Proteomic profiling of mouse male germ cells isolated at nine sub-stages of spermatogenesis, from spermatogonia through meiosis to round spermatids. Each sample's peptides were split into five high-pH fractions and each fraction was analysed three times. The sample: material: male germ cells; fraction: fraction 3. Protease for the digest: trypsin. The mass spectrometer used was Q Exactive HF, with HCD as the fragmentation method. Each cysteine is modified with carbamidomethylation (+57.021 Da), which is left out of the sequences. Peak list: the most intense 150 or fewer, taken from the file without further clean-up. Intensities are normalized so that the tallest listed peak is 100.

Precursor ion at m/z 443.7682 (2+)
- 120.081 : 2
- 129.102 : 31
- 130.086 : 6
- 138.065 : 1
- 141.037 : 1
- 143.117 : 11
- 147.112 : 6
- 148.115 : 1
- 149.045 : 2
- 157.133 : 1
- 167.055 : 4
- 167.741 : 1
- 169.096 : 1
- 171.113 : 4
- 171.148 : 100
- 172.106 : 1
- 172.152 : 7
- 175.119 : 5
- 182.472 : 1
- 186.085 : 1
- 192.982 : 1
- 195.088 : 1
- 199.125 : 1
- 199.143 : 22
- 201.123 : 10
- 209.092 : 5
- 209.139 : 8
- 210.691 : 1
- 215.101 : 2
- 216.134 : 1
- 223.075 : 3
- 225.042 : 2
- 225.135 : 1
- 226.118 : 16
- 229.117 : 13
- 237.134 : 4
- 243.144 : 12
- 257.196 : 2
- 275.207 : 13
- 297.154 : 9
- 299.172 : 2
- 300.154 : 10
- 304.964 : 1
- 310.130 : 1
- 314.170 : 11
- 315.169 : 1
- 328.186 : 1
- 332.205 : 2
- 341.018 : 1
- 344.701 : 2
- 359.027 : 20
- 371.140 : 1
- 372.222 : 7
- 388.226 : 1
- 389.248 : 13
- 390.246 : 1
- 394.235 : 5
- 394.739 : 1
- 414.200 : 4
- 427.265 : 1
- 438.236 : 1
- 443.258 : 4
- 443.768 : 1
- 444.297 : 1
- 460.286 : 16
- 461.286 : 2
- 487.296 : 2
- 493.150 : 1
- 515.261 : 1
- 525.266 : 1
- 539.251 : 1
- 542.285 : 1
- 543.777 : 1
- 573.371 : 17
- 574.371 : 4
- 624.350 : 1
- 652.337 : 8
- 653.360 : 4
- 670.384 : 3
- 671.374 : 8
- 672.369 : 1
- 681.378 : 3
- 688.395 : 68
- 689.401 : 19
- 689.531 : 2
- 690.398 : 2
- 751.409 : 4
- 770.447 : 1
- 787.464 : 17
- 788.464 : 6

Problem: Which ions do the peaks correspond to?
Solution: y1+ +K 147.112, y2+ +K 275.207, y3+ +N 389.248, y4+ +A 460.286, y5+ +L 573.371, y6+ +D 688.395, y6++ 344.701, y7+ +V 787.464, y7++ 394.235, b2+ +VV 199.143, b3+ +D 314.170, y1-H2O+ 129.102, y1-NH3+ 130.086, y2-H2O+ 257.196, y3-NH3+ 372.222, y6-H2O+ 670.384, y6-NH3+ 671.374, a2+ 171.148, p++ 443.768, internal AN 186.085, internal DL-CO 201.123, internal VD 215.101, internal DL 229.117, internal NK 243.144, internal LAN 299.172, internal DLA 300.154, internal VDL 328.186, internal DLAN 414.200, internal LANK 427.265, y1+ iso1 148.115, a2+ iso1 172.152, y7++ iso1 394.739, y4+ iso1 461.286, y5+ iso1 574.371, y6+ iso1 689.401, y6+ iso2 690.398, y7+ iso1 788.464

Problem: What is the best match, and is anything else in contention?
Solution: VVDLANKK (confidence 99%)

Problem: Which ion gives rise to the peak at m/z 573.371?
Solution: The ion y5+ gives the peak at m/z 573.371; it corresponds to the last 5 residues (LANKK), charge 1+.